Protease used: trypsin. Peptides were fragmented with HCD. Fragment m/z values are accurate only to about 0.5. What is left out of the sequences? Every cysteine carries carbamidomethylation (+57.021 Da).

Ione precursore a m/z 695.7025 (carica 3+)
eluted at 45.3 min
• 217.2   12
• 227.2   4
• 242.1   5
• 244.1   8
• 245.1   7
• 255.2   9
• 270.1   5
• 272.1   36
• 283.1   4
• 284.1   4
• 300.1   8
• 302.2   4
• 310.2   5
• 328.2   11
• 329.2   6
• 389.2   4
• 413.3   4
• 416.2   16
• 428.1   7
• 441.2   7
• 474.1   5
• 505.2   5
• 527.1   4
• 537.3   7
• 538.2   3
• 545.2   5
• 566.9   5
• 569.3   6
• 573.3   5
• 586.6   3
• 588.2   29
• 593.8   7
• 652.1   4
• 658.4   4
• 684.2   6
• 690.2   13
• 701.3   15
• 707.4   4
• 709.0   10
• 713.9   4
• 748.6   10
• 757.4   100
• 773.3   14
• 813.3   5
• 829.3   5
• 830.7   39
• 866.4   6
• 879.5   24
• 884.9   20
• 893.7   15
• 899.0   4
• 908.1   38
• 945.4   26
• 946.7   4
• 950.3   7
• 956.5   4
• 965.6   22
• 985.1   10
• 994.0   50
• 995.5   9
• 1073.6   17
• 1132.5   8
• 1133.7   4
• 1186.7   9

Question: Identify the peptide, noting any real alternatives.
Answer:
1. WIQINQGIHESQLYSLR	0.99

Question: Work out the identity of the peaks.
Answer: {"272.1": "a2", "300.1": "b2", "328.2": "b5^2", "416.2": "y10^3", "428.1": "b3", "566.9": "y9^2", "652.1": "y11^2", "709.0": "b12-18^2", "773.3": "y13^2", "866.4": "y7", "884.9": "y15-17^2 or y15-18^2", "893.7": "y15^2", "950.3": "y16^2", "995.5": "y8", "1073.6": "b9-17", "1132.5": "y9", "1133.7": "y9 M+1"}

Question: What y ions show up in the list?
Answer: y7, y8, y9, y10, y11, y13, y15 and y16.

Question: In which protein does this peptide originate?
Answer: Plipastatin synthase subunit C (ppsC, P39847), residues 2151 to 2167.